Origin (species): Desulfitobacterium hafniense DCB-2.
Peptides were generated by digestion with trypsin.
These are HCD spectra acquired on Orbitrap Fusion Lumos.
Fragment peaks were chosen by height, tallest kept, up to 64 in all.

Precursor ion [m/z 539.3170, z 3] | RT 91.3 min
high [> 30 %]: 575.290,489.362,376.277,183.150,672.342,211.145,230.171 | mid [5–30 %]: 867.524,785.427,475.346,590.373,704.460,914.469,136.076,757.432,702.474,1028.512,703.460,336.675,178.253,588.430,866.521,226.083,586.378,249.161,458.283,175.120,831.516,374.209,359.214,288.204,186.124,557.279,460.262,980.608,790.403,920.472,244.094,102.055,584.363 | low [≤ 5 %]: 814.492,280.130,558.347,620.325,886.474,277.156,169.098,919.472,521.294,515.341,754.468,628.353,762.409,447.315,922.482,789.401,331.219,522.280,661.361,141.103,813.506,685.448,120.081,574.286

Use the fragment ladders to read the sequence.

A precursor at m/z 539.3170 with charge 3+ means a neutral mass of 1614.929 Da.

With water plus a proton (19.018) as the starting point, the y ladder from the C-terminus reads:
y1 376.277: +357.259 = K(+229.16)
y2 489.362: +113.085 = L/I
y3 588.430: +99.068 = V
y4 702.474: +114.044 = N
y5 831.516: +129.042 = E
The whole peptide (MH+) lies 784.42 above the last y ion, matching an unassigned stretch

b series, read from the N-terminus, starting from a proton (1.007):
b1 359.214: +358.207 = E with the terminal +229.16
b2 460.262: +101.048 = T
b3 575.290: +115.028 = D
b4 672.342: +97.052 = P
b5 785.427: +113.085 = L/I
b6 914.469: +129.042 = E
b7 1028.512: +114.043 = N
Last b -> MH+ - H2O (whole peptide): 569.41 = an unassigned stretch

Answer: the peptide is (tmt)-ETDPIENVLK(tmt), with calculated mass 1614.923 Da. The steps do not tell L from I, so the letters chosen there are not shown by the ladders.

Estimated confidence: 99%
Peaks accounted for:
imm E: 102.055
int. PI-CO: 183.150
int. PI: 211.145
int. EN-H2O: 226.083
whole tag: 230.171
int. EN: 244.094
a_1: 331.219
b_1: 359.214
y_1: 376.277
b_2: 460.262
y_2: 489.362
b_3-H2O: 557.279
b_3: 575.290
y_3: 588.430
b_4: 672.342
y_4-NH3: 685.448
y_4: 702.474
a_5: 757.432
b_5: 785.427
y_5-H2O: 813.506
y_5-NH3: 814.492
y_5: 831.516
a_6: 886.474
b_6: 914.469
b_7: 1028.512